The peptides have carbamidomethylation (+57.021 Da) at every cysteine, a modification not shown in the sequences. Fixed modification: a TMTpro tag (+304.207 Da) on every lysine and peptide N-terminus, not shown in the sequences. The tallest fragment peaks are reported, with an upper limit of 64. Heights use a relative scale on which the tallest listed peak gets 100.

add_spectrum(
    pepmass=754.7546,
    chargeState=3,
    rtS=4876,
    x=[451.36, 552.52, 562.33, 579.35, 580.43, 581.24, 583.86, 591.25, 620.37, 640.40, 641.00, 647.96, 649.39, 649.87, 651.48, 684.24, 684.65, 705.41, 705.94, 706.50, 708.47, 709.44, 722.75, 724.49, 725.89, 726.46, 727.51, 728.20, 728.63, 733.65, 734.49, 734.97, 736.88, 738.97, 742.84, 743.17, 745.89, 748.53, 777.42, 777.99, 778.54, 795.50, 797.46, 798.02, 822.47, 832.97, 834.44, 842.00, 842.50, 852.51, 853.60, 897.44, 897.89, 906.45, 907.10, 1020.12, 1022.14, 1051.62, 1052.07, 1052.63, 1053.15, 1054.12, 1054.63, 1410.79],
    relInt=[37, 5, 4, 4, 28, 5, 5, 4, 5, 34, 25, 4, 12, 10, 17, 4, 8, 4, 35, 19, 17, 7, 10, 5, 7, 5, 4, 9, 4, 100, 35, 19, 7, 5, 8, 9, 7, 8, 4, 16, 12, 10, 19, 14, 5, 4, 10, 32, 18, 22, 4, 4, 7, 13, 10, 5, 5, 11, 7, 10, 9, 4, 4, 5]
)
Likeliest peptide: SNAEITYTLLGSGAEK
Estimated confidence: 99%
Modifications: only the fixed ones
Elemental formula: C87[13C]14H166N20[15N]4O33
Calculated mass: 2261.2400 Da
Mass error: +0.9 ppm
Matched intensity: 46%
Cleavages seen: 9 of 15
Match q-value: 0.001
Protein match: Protocadherin Fat 1 (FAT1, Q14517)
Protein positions: 3054-3069
Protein's organism: Homo sapiens
Order not fixed by the main ion series: S1-E4, T6-L9
Peak labels:
  451.36 y1+
  580.43 y2+
  651.48 y3+
  708.47 y4+
  795.50 y5+
  852.51 y6+
  722.75 y11++
  706.50 b4+
  649.39 b9++
  1410.79 b10+
  705.94 b10++
  777.99 b12++
  842.00 b14++
  906.45 b15++
  562.33 y2-H2O+
  583.86 b8-H2O++
  640.40 b9-H2O++
  797.46 b13-H2O++
  832.97 b14-H2O++
  834.44 y6-H2O+ or y13-H2O++
  581.24 y2+ isotope
  709.44 y4+ isotope
  853.60 y6+ isotope

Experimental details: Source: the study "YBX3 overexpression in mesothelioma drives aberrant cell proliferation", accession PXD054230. Source organism: Homo sapiens. Experimental condition: material: cultured cells; extract: OOPS interface (RNA-bound proteins); mixed conditions: mesothelioma patient-derived cell lines 7T, 8T, 13T and healthy primary control cells. Proteins were proteolysed with trypsin. Acquired on Orbitrap Fusion Lumos with CID. MS2 resolution: low (0.5 m/z tolerance).